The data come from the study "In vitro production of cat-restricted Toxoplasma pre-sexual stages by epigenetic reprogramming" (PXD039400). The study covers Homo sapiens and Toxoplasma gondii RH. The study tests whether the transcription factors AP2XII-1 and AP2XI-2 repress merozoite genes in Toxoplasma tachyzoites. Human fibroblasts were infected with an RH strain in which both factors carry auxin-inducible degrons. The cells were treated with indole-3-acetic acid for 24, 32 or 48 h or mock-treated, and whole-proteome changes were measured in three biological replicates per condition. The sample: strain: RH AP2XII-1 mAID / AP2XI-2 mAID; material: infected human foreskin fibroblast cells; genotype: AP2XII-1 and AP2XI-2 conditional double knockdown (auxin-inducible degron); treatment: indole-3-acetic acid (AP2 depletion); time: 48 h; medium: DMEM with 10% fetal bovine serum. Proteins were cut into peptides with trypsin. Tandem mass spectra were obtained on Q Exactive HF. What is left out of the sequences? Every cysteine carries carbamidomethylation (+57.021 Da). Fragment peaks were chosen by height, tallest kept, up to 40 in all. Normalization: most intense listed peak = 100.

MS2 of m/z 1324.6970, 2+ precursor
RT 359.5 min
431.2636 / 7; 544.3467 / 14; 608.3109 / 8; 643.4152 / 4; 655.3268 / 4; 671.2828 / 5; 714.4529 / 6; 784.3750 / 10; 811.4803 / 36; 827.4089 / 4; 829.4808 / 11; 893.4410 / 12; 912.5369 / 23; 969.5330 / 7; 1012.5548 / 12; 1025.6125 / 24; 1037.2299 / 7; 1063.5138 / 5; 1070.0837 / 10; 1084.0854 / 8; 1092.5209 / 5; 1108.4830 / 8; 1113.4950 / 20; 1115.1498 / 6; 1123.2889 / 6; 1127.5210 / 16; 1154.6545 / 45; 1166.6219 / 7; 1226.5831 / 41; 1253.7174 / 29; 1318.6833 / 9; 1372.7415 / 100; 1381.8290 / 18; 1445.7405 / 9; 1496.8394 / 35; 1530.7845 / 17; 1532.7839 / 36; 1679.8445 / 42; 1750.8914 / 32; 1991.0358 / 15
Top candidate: LGQLGSTLQAFSDTSEALDAVILGNK (90%)
Cleavages seen: 9 of 25; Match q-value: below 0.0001; Organism: Toxoplasma gondii
Explained peaks:
431.2636 / 7 y4; 544.3467 / 14 y5; 608.3109 / 8 n/a; 643.4152 / 4 y6; 655.3268 / 4 n/a; 671.2828 / 5 n/a; 714.4529 / 6 y7; 784.3750 / 10 n/a; 811.4803 / 36 n/a; 827.4089 / 4 n/a; 829.4808 / 11 y8; 893.4410 / 12 n/a; 912.5369 / 23 n/a; 969.5330 / 7 b10; 1012.5548 / 12 n/a; 1025.6125 / 24 n/a; 1037.2299 / 7 n/a; 1063.5138 / 5 n/a; 1070.0837 / 10 n/a; 1084.0854 / 8 n/a; 1092.5209 / 5 n/a; 1108.4830 / 8 n/a; 1113.4950 / 20 n/a; 1115.1498 / 6 n/a; 1123.2889 / 6 n/a; 1127.5210 / 16 n/a; 1154.6545 / 45 n/a; 1166.6219 / 7 n/a; 1226.5831 / 41 n/a; 1253.7174 / 29 n/a; 1318.6833 / 9 n/a; 1372.7415 / 100 n/a; 1381.8290 / 18 n/a; 1445.7405 / 9 y14; 1496.8394 / 35 n/a; 1530.7845 / 17 n/a; 1532.7839 / 36 y15; 1679.8445 / 42 y16; 1750.8914 / 32 y17; 1991.0358 / 15 n/a